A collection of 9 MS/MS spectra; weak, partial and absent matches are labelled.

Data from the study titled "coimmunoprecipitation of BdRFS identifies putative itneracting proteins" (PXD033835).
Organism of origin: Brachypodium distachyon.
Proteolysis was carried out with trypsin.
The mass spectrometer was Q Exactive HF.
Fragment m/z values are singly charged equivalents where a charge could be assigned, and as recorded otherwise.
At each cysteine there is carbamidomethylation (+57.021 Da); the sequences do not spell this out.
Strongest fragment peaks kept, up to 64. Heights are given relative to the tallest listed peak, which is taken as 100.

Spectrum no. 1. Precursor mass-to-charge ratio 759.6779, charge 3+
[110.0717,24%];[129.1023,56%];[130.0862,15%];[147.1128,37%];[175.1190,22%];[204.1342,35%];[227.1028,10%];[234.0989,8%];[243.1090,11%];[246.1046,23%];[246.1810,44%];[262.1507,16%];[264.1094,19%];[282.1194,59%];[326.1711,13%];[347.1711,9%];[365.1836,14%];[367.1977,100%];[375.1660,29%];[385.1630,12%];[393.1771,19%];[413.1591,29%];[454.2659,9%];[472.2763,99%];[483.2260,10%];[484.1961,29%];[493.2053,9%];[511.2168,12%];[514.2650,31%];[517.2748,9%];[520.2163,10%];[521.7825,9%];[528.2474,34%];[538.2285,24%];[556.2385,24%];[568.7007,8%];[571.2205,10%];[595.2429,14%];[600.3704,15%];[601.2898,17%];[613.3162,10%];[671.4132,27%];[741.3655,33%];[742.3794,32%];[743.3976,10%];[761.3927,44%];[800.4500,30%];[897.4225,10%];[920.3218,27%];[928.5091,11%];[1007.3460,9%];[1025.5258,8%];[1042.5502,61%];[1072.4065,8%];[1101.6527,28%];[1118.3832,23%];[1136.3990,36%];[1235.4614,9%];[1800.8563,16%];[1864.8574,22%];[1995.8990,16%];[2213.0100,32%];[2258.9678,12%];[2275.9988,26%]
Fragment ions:
175.1190 y1 +R
897.4225 y14^2+
920.3218 b9
1007.3460 b10 +S
1136.3990 b11 +E
568.7007 b11^2+
1118.3832 b11-18
110.0717 H immonium
Best hit: [-17.0265]-QAEGDDSHPSESIHRWRMR - weak

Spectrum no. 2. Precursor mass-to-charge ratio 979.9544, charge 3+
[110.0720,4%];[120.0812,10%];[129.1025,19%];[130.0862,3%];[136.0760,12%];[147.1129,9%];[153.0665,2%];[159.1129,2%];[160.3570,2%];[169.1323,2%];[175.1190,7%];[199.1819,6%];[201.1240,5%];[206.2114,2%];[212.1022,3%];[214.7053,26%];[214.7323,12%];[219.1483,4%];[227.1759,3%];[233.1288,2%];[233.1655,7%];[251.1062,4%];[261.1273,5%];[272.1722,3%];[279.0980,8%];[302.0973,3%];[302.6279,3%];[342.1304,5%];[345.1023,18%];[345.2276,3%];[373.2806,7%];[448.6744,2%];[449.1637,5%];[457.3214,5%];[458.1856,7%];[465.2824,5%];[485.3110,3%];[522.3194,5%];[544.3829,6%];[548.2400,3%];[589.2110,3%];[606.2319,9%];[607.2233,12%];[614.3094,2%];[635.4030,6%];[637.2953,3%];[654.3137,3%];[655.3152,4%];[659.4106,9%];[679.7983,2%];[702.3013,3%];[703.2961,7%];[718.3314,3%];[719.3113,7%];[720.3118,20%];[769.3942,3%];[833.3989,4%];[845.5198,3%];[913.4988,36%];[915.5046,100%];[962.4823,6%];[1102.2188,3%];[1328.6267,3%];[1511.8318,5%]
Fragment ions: none
Best hit: unknown

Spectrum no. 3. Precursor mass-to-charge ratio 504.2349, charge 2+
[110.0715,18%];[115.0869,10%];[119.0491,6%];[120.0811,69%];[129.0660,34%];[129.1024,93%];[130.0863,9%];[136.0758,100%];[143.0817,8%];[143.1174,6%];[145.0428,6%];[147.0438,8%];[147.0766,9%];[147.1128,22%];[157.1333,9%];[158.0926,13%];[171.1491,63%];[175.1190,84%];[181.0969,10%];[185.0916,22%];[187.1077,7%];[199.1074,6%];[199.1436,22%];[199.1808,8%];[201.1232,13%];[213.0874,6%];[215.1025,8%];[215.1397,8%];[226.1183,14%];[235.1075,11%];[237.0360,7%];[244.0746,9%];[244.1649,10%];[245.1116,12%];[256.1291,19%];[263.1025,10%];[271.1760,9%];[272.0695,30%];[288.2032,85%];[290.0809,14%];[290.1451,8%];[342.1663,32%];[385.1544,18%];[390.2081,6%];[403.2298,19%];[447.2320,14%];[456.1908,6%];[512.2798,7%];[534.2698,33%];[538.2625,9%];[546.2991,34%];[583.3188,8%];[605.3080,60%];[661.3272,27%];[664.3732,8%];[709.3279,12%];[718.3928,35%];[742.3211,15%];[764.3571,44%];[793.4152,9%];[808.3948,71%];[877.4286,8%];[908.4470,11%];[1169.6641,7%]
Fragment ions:
175.1190 y1 +R
290.1451 y2 +D
403.2298 y3 +I
534.2698 y4 +M
605.3080 y5 +A
718.3928 y6 +L
290.0809 b2 +EC
158.0926 y1-17
272.0695 b2-18
385.1544 b3-18
456.1908 b4-18
Best hit: ECLAMIDR - weak; else ECLAMLDR - weak
Mass alone cannot separate the I and L versions.

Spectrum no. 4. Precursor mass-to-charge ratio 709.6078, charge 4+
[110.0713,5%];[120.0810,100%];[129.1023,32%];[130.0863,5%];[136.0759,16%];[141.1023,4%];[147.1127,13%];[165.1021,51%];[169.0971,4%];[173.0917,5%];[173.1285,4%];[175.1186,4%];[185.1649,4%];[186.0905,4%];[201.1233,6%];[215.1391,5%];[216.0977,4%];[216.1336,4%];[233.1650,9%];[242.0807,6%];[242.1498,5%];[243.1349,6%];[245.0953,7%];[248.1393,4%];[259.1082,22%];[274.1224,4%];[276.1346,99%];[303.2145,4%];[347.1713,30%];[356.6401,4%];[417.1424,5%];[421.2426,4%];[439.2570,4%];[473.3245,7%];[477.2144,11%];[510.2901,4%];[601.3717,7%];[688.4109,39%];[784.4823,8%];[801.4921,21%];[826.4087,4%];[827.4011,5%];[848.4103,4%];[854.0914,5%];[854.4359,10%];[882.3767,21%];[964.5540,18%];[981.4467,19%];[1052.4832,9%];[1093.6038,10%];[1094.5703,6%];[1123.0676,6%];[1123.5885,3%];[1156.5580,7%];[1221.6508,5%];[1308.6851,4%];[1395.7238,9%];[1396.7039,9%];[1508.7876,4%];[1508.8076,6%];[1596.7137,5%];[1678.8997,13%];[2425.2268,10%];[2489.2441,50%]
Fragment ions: none
Best hit: unidentified

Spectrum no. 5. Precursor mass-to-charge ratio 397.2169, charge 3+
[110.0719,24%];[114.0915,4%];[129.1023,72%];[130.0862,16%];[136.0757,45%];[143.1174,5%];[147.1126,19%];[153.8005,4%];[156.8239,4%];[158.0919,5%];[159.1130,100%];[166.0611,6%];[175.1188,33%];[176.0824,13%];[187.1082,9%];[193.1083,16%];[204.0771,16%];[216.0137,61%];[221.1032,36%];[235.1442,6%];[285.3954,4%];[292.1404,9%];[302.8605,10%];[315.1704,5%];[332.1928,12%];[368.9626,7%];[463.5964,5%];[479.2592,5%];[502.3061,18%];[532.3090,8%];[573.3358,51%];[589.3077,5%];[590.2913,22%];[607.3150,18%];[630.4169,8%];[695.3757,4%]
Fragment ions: none
Best hit: unknown

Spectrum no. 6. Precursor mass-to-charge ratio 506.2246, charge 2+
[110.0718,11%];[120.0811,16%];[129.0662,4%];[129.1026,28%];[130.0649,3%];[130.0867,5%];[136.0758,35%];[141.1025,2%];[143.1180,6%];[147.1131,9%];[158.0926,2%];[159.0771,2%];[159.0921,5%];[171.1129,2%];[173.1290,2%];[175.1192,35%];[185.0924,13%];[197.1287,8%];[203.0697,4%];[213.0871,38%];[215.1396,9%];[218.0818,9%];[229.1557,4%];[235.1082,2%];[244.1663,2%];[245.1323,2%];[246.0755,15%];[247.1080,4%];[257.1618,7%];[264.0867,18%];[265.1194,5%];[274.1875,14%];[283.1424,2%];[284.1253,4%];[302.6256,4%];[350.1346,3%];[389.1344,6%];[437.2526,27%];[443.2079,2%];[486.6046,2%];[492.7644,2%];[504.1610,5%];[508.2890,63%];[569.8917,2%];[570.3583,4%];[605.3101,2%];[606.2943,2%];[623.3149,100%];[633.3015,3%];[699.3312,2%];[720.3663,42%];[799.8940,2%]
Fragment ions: none
Best hit: none found

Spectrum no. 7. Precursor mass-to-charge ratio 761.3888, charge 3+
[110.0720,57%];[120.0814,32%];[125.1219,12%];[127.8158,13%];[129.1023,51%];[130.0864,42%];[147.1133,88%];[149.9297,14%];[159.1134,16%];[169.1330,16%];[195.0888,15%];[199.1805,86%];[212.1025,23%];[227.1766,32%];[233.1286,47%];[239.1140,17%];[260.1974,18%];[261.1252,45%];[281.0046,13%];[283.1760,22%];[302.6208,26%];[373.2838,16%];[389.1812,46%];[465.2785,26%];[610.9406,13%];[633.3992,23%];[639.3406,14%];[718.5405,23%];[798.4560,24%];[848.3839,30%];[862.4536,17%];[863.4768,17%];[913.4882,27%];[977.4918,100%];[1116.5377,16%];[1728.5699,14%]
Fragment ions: none
Best hit: unassigned

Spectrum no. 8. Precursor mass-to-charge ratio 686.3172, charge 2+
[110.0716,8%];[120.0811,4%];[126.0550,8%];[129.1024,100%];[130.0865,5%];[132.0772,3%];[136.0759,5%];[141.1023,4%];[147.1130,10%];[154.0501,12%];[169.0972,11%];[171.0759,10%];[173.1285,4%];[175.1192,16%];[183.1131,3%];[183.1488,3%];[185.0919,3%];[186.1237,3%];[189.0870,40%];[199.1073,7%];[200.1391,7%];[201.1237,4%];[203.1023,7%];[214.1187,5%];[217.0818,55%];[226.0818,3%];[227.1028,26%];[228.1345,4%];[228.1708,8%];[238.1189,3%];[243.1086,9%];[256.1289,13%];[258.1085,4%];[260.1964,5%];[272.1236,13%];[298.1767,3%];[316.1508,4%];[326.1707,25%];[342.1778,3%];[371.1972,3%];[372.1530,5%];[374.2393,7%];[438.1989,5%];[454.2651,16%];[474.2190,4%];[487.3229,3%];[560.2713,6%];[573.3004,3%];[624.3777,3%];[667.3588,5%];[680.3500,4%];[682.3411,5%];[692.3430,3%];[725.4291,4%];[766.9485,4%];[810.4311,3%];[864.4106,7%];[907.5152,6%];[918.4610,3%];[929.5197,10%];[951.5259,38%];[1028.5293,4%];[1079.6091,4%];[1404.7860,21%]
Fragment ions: none
Best hit: not identified

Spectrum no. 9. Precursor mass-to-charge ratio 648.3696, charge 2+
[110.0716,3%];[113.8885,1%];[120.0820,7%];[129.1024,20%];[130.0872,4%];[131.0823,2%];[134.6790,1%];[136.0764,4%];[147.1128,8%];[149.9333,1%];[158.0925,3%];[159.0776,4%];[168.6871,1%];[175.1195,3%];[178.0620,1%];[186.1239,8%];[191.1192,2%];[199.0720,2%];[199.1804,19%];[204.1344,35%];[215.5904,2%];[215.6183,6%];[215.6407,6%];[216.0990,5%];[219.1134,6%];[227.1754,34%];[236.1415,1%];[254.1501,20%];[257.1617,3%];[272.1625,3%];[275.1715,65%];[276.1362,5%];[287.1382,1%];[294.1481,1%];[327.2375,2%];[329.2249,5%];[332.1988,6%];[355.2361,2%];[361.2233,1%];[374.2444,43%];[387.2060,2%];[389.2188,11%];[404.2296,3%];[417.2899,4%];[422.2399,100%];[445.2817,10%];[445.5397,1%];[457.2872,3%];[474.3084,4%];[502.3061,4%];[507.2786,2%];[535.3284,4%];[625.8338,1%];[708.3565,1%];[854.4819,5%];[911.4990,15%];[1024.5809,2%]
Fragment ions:
147.1128 y1 +K
507.2786 y5
854.4819 y8 +PLH
911.4990 y9 +G
1024.5809 y10 +L
159.0776 b2 +GT
272.1625 b3 +L
129.1024 y1-18
130.0872 y1-17
254.1501 b3-18
131.0823 a2
110.0716 H immonium
Best hit: GTLLGPLHTTASK - strong
Theoretical neutral mass: 1294.7245 Da
Error: +0.1 ppm
Intensity explained: 17%
Backbone bonds with an ion: 6 of 12